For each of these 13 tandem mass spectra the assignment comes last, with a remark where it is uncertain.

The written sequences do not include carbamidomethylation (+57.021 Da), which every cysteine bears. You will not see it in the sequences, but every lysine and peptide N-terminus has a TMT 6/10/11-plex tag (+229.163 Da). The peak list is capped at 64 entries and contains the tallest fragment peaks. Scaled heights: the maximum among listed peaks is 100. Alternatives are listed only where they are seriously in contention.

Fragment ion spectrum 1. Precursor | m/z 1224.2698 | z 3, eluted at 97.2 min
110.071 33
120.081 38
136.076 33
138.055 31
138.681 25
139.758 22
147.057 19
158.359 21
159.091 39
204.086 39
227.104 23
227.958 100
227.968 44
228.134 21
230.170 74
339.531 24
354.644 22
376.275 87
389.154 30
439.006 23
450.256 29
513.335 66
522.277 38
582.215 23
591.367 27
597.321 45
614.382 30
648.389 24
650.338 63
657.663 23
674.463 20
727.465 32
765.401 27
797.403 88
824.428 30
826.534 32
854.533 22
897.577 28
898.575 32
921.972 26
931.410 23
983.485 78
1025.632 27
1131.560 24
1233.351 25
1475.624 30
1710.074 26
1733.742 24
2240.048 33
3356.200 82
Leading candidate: YEQFWFDDDLGSNNSGYYTLQAVLTHK with an M+1 precursor
Assignment confidence: good, 85%
PTMs: only the fixed ones
Backbone bonds with an ion: 12 of 26
Measured neutral mass: 3669.788 Da (M+1 peak)
Fragment annotation: 376.275 is y(1), 513.335 is y(2), 614.382 is y(3), 727.465 is y(4), 826.534 is y(5), 897.577 is y(6), 1025.632 is y(7), 522.277 is b(2), 650.338 is b(3), 797.403 is b(4), 983.485 is b(5), 1475.624 is b(9), 110.071 is immonium H, 120.081 is immonium F, 136.076 is immonium Y, 159.091 is immonium W, 230.170 is tag ion, 898.575 is y(6) isotope

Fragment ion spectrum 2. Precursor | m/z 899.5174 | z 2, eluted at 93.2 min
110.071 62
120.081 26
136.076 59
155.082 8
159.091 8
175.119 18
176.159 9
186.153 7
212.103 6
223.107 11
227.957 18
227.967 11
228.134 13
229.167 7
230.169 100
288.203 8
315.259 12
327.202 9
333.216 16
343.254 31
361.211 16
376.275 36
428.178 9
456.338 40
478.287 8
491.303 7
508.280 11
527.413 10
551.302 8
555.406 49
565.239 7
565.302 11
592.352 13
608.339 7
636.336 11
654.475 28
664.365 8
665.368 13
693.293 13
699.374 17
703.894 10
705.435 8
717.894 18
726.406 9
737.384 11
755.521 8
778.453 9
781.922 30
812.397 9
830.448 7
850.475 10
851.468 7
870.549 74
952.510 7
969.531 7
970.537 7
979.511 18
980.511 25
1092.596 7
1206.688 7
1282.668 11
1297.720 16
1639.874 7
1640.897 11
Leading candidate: MFGATLEIITDK with an M+1 precursor
Assignment confidence: firm, 99%
PTMs: only the fixed ones
Backbone bonds with an ion: 11 of 11
Measured neutral mass: 1797.020 Da (M+1 peak)
Fragment annotation: 376.275 is y(1), 491.303 is y(2), 592.352 is y(3), 705.435 is y(4), 361.211 is b(1), 508.280 is b(2), 565.302 is b(3), 636.336 is b(4), 737.384 is b(5), 850.475 is b(6), 979.511 is b(7), 1092.596 is b(8), 333.216 is a(1), 608.339 is a(4), 120.081 is immonium F, 230.169 is tag ion, 980.511 is b(7) isotope

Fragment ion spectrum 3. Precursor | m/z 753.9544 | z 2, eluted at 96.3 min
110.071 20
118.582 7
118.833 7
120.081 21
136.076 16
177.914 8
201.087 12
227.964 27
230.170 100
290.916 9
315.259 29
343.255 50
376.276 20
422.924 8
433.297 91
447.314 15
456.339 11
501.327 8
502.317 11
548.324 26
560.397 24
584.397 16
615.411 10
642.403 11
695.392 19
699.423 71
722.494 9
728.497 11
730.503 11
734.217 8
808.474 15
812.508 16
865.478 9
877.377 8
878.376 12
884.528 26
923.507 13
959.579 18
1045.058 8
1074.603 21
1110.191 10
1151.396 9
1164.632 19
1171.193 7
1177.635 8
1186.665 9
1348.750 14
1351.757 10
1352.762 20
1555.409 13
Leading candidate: LLQDLFN(+0.98)GK
Assignment confidence: good, 90%
PTMs: deamidation on N7
Backbone bonds with an ion: 8 of 8
Measured neutral mass: 1505.894 Da
Fragment annotation: 376.276 is y(1), 433.297 is y(2), 548.324 is y(3), 695.392 is y(4), 808.474 is y(5), 923.507 is y(6), 343.255 is b(1), 456.339 is b(2), 584.397 is b(3), 699.423 is b(4), 812.508 is b(5), 959.579 is b(6), 1074.603 is b(7), 315.259 is a(1), 120.081 is immonium F, 230.170 is tag ion

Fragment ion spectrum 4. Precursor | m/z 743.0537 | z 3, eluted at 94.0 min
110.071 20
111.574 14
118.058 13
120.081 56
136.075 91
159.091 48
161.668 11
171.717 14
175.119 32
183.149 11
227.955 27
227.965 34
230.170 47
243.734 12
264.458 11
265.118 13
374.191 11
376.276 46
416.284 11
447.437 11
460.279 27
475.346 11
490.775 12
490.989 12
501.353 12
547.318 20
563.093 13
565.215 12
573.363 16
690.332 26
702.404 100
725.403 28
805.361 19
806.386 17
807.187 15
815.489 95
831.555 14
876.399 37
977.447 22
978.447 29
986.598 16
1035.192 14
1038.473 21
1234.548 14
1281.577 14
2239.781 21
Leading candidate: VMIELLGTYTADNACVAR with an M+1 precursor
Assignment confidence: firm, 99%
PTMs: only the fixed ones
Backbone bonds with an ion: 9 of 17
Measured neutral mass: 2226.139 Da (M+1 peak)
Fragment annotation: 175.119 is y(1), 690.332 is y(6), 805.361 is y(7), 876.399 is y(8), 977.447 is y(9), 460.279 is b(2), 573.363 is b(3), 702.404 is b(4), 815.489 is b(5), 265.118 is internal TY, 136.075 is immonium Y, 230.170 is tag ion, 978.447 is y(9) isotope

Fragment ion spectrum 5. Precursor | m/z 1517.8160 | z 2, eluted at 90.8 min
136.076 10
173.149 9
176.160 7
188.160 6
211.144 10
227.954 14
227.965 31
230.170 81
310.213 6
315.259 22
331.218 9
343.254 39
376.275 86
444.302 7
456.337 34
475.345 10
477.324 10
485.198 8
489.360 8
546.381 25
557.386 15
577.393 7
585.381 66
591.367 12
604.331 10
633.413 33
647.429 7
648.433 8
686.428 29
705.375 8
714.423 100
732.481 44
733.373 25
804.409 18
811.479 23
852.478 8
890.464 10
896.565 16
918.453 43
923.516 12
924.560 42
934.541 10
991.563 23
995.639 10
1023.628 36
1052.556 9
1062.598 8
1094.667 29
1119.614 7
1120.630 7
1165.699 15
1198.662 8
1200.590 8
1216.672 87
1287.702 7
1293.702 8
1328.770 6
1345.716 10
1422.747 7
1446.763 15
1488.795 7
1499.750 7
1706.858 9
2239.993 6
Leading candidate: LLEEPLVAAYCVTEPGAGSDVSGIK with an M+1 precursor
Assignment confidence: firm, 99%
PTMs: only the fixed ones
Backbone bonds with an ion: 23 of 24
Measured neutral mass: 3033.617 Da (M+1 peak)
Fragment annotation: 376.275 is y(1), 489.360 is y(2), 546.381 is y(3), 633.413 is y(4), 732.481 is y(5), 934.541 is y(7), 991.563 is y(8), 1062.598 is y(9), 1119.614 is y(10), 1216.672 is y(11), 1345.716 is y(12), 1446.763 is y(13), 343.254 is b(1), 456.337 is b(2), 585.381 is b(3), 714.423 is b(4), 811.479 is b(5), 924.560 is b(6), 1023.628 is b(7), 1094.667 is b(8), 1165.699 is b(9), 1328.770 is b(10), 1488.795 is b(11), 1198.662 is y(11)-18, 315.259 is a(1), 557.386 is a(3), 686.428 is a(4), 896.565 is a(6), 995.639 is a(7), 211.144 is internal PL, 310.213 is internal PLV, 485.198 is internal PGAGSD, 136.076 is immonium Y, 230.170 is tag ion

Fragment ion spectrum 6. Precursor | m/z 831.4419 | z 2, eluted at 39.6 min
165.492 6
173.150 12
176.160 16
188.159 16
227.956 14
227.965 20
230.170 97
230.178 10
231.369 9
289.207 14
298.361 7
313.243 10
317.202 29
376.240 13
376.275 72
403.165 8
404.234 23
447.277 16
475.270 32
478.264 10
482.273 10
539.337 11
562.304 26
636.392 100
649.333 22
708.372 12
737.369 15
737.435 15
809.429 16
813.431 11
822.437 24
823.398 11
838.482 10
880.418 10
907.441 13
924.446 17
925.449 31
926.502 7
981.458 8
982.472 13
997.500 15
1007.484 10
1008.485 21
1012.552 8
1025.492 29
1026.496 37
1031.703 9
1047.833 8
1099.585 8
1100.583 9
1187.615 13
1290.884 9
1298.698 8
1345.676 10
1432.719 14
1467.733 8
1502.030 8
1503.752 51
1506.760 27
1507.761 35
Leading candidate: SSASSSSTTPYK with an M+1 precursor
Assignment confidence: firm, 99%
PTMs: only the fixed ones
Backbone bonds with an ion: 10 of 11
Measured neutral mass: 1660.869 Da (M+1 peak)
Fragment annotation: 376.275 is y(1), 539.337 is y(2), 636.392 is y(3), 737.435 is y(4), 838.482 is y(5), 1012.552 is y(7), 1099.585 is y(8), 317.202 is b(1), 404.234 is b(2), 475.270 is b(3), 562.304 is b(4), 649.333 is b(5), 823.398 is b(7), 924.446 is b(8), 1025.492 is b(9), 1007.484 is b(9)-18, 289.207 is a(1), 376.240 is a(2), 447.277 is a(3), 997.500 is a(9), 230.170 is tag ion, 925.449 is b(8) isotope, 1008.485 is b(9)-18 isotope, 1026.496 is b(9) isotope, 1100.583 is y(8) isotope

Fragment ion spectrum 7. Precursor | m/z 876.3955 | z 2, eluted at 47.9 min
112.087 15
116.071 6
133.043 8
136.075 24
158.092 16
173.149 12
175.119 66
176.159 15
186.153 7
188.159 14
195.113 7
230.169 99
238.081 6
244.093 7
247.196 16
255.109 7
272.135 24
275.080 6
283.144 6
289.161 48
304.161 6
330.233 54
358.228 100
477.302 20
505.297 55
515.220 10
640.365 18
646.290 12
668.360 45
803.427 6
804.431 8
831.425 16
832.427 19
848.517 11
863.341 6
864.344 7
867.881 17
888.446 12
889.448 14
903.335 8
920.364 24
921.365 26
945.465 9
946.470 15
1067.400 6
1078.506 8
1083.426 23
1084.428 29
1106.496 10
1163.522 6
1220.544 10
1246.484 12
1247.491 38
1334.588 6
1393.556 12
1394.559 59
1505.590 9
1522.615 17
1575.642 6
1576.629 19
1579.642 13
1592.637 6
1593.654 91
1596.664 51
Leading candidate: QFYYGGCGGNENR with an M+1 precursor
Assignment confidence: firm, 99%
PTMs: only the fixed ones
Backbone bonds with an ion: 9 of 12
Measured neutral mass: 1750.776 Da (M+1 peak)
Fragment annotation: 175.119 is y(1), 289.161 is y(2), 646.290 is y(6), 863.341 is y(8), 920.364 is y(9), 1083.426 is y(10), 1246.484 is y(11), 1393.556 is y(12), 358.228 is b(1), 505.297 is b(2), 668.360 is b(3), 831.425 is b(4), 888.446 is b(5), 945.465 is b(6), 158.092 is y(1)-17, 272.135 is y(2)-17, 515.220 is y(4)-17, 903.335 is y(9)-17, 330.233 is a(1), 477.302 is a(2), 640.365 is a(3), 803.427 is a(4), 244.093 is internal NE, 275.080 is internal GGC, 112.087 is immonium R-17, 133.043 is immonium C(cam), 136.075 is immonium Y, 230.169 is tag ion, 804.431 is a(4) isotope, 832.427 is b(4) isotope, 864.344 is y(8) isotope, 889.448 is b(5) isotope, 921.365 is y(9) isotope, 946.470 is b(6) isotope, 1084.428 is y(10) isotope, 1247.491 is y(11) isotope, 1394.559 is y(12) isotope

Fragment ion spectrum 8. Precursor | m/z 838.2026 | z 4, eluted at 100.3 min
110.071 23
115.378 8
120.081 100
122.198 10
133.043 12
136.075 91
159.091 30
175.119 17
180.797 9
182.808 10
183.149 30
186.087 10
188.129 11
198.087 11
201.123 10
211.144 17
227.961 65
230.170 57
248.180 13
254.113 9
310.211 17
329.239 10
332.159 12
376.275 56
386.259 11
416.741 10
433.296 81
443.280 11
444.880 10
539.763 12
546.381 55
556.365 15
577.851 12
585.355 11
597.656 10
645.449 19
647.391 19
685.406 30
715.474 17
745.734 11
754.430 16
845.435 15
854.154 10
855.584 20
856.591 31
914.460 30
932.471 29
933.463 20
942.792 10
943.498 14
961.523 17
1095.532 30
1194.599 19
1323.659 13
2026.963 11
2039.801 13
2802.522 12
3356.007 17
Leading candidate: NVIECSYVQSTVTEATFFSTPLVLGK with an M+1 precursor
Assignment confidence: good, 90%
PTMs: only the fixed ones
Backbone bonds with an ion: 12 of 25
Measured neutral mass: 3348.781 Da (M+1 peak)
Fragment annotation: 376.275 is y(1), 433.296 is y(2), 546.381 is y(3), 645.449 is y(4), 855.584 is y(6), 443.280 is b(2), 556.365 is b(3), 685.406 is b(4), 845.435 is b(5), 932.471 is b(6), 1095.532 is b(7), 1194.599 is b(8), 914.460 is b(6)-18, 183.149 is internal PL-28, 201.123 is internal TV, 211.144 is internal PL, 310.211 is internal PLV, 120.081 is immonium F, 133.043 is immonium C(cam), 136.075 is immonium Y, 230.170 is tag ion, 856.591 is y(6) isotope

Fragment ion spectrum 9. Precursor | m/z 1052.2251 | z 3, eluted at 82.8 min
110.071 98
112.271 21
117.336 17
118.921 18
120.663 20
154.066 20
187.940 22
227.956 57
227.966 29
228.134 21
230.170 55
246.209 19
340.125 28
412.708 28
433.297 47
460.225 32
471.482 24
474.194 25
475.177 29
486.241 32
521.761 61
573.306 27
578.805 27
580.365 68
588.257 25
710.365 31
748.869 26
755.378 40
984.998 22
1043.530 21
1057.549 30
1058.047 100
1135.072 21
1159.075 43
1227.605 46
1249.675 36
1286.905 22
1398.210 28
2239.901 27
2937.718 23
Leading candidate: DDLHNFAISNSAIEQVM(+15.99)TTQLFGK with an M+1 precursor
Assignment confidence: fair, 75%
Alternative assignments: DDLHNFAISN(+0.98)SAIEQVM(+15.99)TTQLFGK [speculative, 5%]
Measured neutral mass: 3153.653 Da (M+1 peak)
Fragment annotation (first sequence): 433.297 is y(2), 580.365 is y(3), 460.225 is b(2), 573.306 is b(3), 710.365 is b(4), 412.708 is b(5)^2, 486.241 is b(6)^2, 521.761 is b(7)^2, 748.869 is b(12)-18^2, 110.071 is immonium H, 230.170 is tag ion

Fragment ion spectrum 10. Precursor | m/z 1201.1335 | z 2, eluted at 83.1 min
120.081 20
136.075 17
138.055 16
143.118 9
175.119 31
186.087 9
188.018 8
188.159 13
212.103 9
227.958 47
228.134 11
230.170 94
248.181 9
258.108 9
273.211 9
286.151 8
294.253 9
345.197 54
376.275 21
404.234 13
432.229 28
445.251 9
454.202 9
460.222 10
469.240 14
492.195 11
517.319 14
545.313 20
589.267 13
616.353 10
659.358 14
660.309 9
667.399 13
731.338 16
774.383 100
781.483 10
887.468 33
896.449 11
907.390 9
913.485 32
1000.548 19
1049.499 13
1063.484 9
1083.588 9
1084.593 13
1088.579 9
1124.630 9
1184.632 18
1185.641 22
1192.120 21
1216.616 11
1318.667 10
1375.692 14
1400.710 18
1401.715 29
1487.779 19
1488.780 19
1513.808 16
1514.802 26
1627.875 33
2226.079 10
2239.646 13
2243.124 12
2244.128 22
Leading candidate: DSLNDILSETGLPTGNVAAQR with an M+1 precursor
Assignment confidence: firm, 99%
PTMs: only the fixed ones
Backbone bonds with an ion: 12 of 20
Measured neutral mass: 2400.252 Da (M+1 peak)
Fragment annotation: 175.119 is y(1), 445.251 is y(4), 913.485 is y(9), 1083.588 is y(11), 1184.632 is y(12), 1400.710 is y(14), 1513.808 is y(15), 345.197 is b(1), 432.229 is b(2), 545.313 is b(3), 659.358 is b(4), 774.383 is b(5), 887.468 is b(6), 1000.548 is b(7), 1216.616 is b(9), 1487.779 is b(12), 286.151 is y(2)-17, 404.234 is a(2), 517.319 is a(3), 1192.120 is prec-17^2, 228.134 is internal LN, 469.240 is internal PTGNV, 230.170 is tag ion, 1084.593 is y(11) isotope, 1185.641 is y(12) isotope, 1401.715 is y(14) isotope, 1488.780 is b(12) isotope, 1514.802 is y(15) isotope

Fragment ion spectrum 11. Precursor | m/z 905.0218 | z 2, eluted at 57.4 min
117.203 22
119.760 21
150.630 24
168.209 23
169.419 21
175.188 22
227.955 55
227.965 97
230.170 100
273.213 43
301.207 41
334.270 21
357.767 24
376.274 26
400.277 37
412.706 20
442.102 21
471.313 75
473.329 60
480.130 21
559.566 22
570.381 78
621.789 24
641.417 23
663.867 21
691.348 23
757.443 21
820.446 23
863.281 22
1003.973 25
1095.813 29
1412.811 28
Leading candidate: AVAVANASSSFTPK with an M+1 precursor
Assignment confidence: firm, 99%
PTMs: only the fixed ones
Backbone bonds with an ion: 7 of 13
Measured neutral mass: 1808.029 Da (M+1 peak)
Fragment annotation: 376.274 is y(1), 473.329 is y(2), 301.207 is b(1), 400.277 is b(2), 471.313 is b(3), 570.381 is b(4), 641.417 is b(5), 273.213 is a(1), 230.170 is tag ion

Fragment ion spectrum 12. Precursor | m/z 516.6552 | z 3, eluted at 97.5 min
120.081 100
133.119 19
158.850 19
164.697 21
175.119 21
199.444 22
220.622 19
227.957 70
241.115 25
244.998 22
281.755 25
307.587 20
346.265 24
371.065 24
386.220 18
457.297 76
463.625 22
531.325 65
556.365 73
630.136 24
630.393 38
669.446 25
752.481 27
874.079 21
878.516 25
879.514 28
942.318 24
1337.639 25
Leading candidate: VQVLTFVGSLVR with an M+1 precursor
Assignment confidence: firm, 99%
PTMs: only the fixed ones
Backbone bonds with an ion: 6 of 11
Measured neutral mass: 1546.944 Da (M+1 peak)
Fragment annotation: 175.119 is y(1), 531.325 is y(5), 630.393 is y(6), 878.516 is y(8), 457.297 is b(2), 556.365 is b(3), 669.446 is b(4), 752.481 is b(5)-18, 120.081 is immonium F, 879.514 is y(8) isotope

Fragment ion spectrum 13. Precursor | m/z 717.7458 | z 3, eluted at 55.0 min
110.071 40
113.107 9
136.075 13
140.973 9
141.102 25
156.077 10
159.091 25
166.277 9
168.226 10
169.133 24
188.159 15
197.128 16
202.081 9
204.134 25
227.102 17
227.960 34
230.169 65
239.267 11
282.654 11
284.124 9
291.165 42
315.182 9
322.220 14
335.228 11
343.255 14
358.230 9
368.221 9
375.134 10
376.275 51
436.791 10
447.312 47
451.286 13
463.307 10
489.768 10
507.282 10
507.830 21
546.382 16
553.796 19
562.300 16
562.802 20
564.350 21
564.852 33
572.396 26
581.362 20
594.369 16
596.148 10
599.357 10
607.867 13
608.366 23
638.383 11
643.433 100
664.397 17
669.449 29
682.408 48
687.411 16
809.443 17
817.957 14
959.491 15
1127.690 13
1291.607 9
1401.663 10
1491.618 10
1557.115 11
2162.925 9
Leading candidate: LHTTPESQVADVPVAK with an M+1 precursor
Assignment confidence: firm, 99%
PTMs: only the fixed ones
Backbone bonds with an ion: 8 of 15
Measured neutral mass: 2150.216 Da (M+1 peak)
Fragment annotation: 376.275 is y(1), 447.312 is y(2), 546.382 is y(3), 643.433 is y(4), 322.220 is y(4)^2, 343.255 is b(1), 581.362 is b(3), 682.408 is b(4), 562.300 is b(8)^2, 664.397 is b(4)-18, 110.071 is immonium H, 230.169 is tag ion, 562.802 is b(8)^2 isotope

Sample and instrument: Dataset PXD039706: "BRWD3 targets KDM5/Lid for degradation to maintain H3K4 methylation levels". The biological material was derived from Drosophila melanogaster. The sample: material: embryos; time: 18-24 h after egg laying; extract: anti-HA immunoprecipitation; mixed conditions: BRWD3-HA IP and Oregon-R control IP, 3 replicates each. Proteolysis was carried out with trypsin. MS/MS on Orbitrap Fusion, fragmentation by HCD.